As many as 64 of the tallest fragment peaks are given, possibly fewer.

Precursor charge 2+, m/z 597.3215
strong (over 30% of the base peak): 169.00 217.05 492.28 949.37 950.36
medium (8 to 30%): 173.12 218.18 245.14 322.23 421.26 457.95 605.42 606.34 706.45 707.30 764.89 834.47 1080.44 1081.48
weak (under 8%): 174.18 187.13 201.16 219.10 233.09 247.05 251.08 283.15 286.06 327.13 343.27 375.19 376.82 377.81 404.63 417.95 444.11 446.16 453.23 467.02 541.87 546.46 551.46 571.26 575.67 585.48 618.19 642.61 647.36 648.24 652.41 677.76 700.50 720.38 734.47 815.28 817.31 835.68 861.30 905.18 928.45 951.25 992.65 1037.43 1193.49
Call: IMDQTIAVFR
How sure: 99%
PTMs: none
Calculated mass: 1192.6274 Da
Error: +0.9 ppm
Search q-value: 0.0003
From protein: Multifunctional fusion protein (secD, E8RKA1)
Residues: 72-81
Organism: Filifactor alocis
Precursor neutral mass: 1192.628 Da
Order taken from the database: F9-R10
Annotated peaks: a2 = 217.05 | b2 = 245.14 | y2 = 322.23 | y7++ = 417.95 | y3 = 421.26 | y4 = 492.28 | b5-H2O = 571.26 | y5 = 605.42 | y5 iso1 = 606.34 | y6 = 706.45 | y6 iso1 = 707.30 | y7 = 834.47 | y8 = 949.37 | y8 iso1 = 950.36 | y9 = 1080.44 | y9 iso1 = 1081.48

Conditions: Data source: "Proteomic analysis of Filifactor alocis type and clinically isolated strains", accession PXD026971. Sampled organism(s): Filifactor alocis. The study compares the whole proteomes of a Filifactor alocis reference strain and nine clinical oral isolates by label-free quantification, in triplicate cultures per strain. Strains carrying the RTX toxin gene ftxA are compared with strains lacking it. Experimental condition: material: cells; medium: fastidious anaerobe agar; time: 3 days; extract: tryptic digest (PreOmics iST). Digestion was done with trypsin. The instrument in this experiment was Orbitrap Fusion; ions were fragmented by HCD. Fragment masses are of low resolution, good to about 0.5 m/z.